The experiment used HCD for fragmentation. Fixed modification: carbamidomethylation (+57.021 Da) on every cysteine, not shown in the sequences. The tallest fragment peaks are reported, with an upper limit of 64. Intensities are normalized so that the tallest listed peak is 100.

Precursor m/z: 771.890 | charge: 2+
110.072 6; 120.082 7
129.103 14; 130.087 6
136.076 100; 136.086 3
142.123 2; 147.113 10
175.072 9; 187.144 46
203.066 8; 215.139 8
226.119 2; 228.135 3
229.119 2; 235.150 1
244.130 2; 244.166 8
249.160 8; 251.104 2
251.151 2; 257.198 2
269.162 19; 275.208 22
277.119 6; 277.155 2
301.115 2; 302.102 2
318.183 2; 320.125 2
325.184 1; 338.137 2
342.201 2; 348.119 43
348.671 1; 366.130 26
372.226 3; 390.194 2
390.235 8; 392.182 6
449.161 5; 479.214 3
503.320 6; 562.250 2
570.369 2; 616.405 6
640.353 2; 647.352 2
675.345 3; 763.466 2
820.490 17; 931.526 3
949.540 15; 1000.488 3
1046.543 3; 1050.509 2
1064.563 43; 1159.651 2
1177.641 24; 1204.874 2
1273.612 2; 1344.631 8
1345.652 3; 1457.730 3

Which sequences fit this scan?
#1 DSYLDEGFLLDKK, 99%

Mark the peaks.
- 136.076: immonium Y
- 1064.563: y9
- 348.119: b3-H2O
- 366.130: b3
- 1177.641: y10
- 275.208: y2
- 820.490: y7
- 949.540: y8
- 129.103: y1-H2O
- 147.113: y1
- 175.072: a2
- 249.160: internal YL-CO
- 203.066: b2
- 390.235: y3
- 120.082: immonium F
- 616.405: y5
- 503.320: y4
- 130.087: y1-NH3
- 392.182: internal YLD
- 931.526: y8-H2O
- 372.226: y3-H2O
- 479.214: b4
- 1046.543: y9-H2O
- 244.130: internal DK
- 338.137: a3
- 318.183: internal GFL
- 257.198: y2-H2O
- 251.104: internal SY
- 277.155: internal YL
- 763.466: y6
- 342.201: internal LLD
- 229.119: internal LD